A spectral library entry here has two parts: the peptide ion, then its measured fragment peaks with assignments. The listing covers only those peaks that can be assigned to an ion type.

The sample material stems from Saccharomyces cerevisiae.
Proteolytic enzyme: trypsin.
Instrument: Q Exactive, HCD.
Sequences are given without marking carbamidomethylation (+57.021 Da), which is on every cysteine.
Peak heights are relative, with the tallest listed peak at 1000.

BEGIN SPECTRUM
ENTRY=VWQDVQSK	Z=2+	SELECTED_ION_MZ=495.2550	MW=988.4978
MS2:
72.08|1000 (V immonium)
84.04|98 (Q-NH3 immonium)
84.08|230 (K-NH3 immonium)
101.07|207 (Q immonium)
129.10|225 (y1-H2O)
130.09|142 (y1-NH3)
147.11|221 (y1)
159.09|378 (W immonium)
234.14|241 (y2)
258.16|536 (a2)
286.15|291 (b2)
343.16|146 (internal-QDV)
344.20|114 (y3-H2O)
345.18|168 (y3-NH3)
362.20|159 (y3)
461.27|219 (y4)
576.30|268 (y5)
686.34|164 (y6-H2O)
687.33|498 (y6-NH3)
704.36|392 (y6)
890.44|100 (y7)
END SPECTRUM
Est. probability: 99%